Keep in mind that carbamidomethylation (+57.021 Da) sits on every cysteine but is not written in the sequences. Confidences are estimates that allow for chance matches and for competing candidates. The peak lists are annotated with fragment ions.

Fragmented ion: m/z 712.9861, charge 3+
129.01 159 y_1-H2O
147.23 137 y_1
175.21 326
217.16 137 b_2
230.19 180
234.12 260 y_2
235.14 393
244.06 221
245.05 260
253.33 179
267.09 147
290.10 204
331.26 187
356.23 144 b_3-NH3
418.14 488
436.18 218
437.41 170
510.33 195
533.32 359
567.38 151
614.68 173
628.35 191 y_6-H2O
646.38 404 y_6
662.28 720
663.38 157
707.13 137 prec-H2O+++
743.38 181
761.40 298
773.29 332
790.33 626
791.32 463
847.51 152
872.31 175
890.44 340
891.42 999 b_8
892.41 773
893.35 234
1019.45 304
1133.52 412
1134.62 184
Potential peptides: {"ESRGRASM(ox)ADGDLEPEEGSK": 0.90}
Mods: oxidation on M8
Chemical formula: C83H137N27O37S
Monoisotopic mass: 2135.9389 Da
Backbone bonds with an ion: 5 of 19
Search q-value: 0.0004
From protein: Tau-tubulin kinase 1 (TTBK1, Q5TCY1)
Taxon: Homo sapiens

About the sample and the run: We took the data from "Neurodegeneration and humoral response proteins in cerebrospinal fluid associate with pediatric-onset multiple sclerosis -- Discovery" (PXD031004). Source species: Homo sapiens. Sample details: material: cerebrospinal fluid; time: first demyelinating attack. Enzyme used for proteolysis: trypsin. The mass spectrometer was Orbitrap Fusion. Expect fragment mass errors of up to 0.5 m/z.